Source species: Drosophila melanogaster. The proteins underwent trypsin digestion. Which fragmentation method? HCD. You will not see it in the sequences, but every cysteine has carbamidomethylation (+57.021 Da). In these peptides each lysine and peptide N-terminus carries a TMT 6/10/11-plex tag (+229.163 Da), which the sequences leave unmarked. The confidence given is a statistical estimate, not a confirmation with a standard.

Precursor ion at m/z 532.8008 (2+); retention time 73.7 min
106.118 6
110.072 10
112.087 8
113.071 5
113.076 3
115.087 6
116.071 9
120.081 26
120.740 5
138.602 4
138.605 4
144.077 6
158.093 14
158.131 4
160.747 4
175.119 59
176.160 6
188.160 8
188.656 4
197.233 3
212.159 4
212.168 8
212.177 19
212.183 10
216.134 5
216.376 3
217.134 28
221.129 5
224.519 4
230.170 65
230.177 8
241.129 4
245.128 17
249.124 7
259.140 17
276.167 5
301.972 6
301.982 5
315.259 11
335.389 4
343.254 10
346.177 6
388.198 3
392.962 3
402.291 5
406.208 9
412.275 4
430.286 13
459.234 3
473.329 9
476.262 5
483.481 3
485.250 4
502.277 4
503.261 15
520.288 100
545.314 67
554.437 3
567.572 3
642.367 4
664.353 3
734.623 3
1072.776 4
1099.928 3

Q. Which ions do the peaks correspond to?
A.
175.12 → y1+ +R
276.17 → y2+ +T
520.29 → y4+ +PF
343.25 → b1+ +I
430.29 → b2+ +S
545.31 → b3+ +D
642.37 → b4+ +P
158.09 → y1-NH3+
259.14 → y2-NH3+
406.21 → y3-NH3+
502.28 → y4-H2O+
503.26 → y4-NH3+
412.28 → b2-H2O+
315.26 → a1+
402.29 → a2+
217.13 → internal PF-CO
221.13 → internal FT-CO
245.13 → internal PF
249.12 → internal FT
346.18 → internal PFT
112.09 → R-NH3 immonium
120.08 → F immonium
230.17 → whole tag

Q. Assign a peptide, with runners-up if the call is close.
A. ISDPFTR
Certainty: secure